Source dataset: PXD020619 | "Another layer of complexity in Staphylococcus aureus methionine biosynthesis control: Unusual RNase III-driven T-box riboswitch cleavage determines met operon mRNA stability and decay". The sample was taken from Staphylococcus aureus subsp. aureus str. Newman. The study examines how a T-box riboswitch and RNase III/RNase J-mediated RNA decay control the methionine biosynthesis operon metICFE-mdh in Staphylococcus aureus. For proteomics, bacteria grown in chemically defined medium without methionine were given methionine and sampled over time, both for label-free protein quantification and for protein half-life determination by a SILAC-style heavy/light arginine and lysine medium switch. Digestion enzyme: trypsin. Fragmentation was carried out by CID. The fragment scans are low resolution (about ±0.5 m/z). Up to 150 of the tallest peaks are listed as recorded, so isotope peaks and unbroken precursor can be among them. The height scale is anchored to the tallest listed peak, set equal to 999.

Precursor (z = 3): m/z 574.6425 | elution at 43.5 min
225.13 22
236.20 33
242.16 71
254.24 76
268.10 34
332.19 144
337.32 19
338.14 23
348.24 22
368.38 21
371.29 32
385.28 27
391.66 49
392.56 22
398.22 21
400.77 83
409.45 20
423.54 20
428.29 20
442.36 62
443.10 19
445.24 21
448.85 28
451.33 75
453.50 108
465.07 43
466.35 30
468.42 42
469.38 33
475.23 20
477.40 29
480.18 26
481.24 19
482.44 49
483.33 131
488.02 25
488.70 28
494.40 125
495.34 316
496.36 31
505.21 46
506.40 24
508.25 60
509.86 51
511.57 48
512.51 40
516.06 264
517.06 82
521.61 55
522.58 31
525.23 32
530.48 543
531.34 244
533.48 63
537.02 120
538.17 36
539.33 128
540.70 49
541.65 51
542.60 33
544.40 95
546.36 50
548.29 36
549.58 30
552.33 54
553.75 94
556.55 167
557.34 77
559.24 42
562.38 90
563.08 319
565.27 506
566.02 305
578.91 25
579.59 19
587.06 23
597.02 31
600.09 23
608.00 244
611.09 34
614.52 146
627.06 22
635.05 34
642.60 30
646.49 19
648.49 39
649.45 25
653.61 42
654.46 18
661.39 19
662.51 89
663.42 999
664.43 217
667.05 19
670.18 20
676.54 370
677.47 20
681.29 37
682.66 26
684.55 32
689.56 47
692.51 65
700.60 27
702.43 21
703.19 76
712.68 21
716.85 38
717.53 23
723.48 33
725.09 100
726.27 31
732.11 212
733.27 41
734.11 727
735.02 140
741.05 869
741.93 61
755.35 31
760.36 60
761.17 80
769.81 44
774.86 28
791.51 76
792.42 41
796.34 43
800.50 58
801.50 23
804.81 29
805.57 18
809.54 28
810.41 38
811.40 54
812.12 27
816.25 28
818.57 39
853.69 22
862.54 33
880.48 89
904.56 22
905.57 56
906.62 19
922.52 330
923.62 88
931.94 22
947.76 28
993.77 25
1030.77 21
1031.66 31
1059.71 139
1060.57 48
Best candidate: LQEHAIVMHPAPVNR[+10.0083]
Estimated confidence: very strong, 99%
Next best: none found
Molecular formula: C69[13C]6H122N20[15N]4O20S
Calculated mass: 1720.9071 Da
Taxon: Staphylococcus aureus
Order taken from the database: A5-I6, P10-A11, P12-R15
Identified fragments: b2 = 242.16 | y6^2 = 332.19 | b3 = 371.29 | y7^2 = 400.77 | y13^3 = 494.40 | y4 = 495.34 | y4 M+1 = 496.36 | b4 = 508.25 | y9^2 = 516.06 | b9^2 = 530.48 | y14^3 = 537.02 | b5-17 = 562.38 | y11^2 = 608.00 | b11^2 = 614.52 | y6 = 663.42 | y12^2 = 676.54 | y13-18^2 = 732.11 | y13^2 = 741.05 | b7 = 791.51 | b7 M+1 = 792.42 | y7 = 800.50 | y7 M+1 = 801.50 | b8 = 922.52 | b8 M+1 = 923.62 | b9 = 1059.71 | b9 M+1 = 1060.57